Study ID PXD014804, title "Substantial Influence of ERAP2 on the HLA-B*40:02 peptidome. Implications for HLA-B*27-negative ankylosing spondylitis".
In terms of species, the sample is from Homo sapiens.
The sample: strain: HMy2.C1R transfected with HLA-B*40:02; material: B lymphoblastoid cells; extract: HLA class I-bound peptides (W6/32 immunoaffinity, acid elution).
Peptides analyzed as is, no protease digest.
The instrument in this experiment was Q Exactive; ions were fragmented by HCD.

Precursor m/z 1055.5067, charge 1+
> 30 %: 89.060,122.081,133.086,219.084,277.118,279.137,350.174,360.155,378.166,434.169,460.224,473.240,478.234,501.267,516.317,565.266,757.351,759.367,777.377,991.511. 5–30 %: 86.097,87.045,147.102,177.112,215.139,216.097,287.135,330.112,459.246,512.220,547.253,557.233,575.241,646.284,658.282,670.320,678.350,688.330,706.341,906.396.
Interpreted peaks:
m/z 279.137: y(2)
m/z 350.174: y(3)
m/z 478.234: y(4)
m/z 565.266: y(5)
m/z 678.350: y(6)
m/z 277.118: b(2)
m/z 378.166: b(3)
m/z 706.341: b(6)
m/z 777.377: b(7)
m/z 215.139: y(2)-CH4SO
m/z 460.224: y(4)-H2O
m/z 501.267: y(5)-CH4SO
m/z 547.253: y(5)-H2O
m/z 473.240: b(4)-H2O
m/z 688.330: b(6)-H2O
m/z 759.367: b(7)-H2O
m/z 906.396: b(8)-H2O
m/z 991.511: precursor-CH4SO
m/z 216.097: int. SQ
m/z 287.135: int. SQA
m/z 434.169: int. SQAM(ox)
m/z 86.097: imm. L/I
Match: FETISQAM(ox)L
Assignment confidence: almost certain, 99%
Mods: oxidation on M8
Chemical formula: C46H74N10O16S
Calculated monoisotopic mass: 1054.5005 Da
Error: -1.0 ppm
Share of listed intensity explained: 58%
Cleavages seen: 6 of 8
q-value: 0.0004
Taxon: Homo sapiens
Precursor neutral mass: 1054.499 Da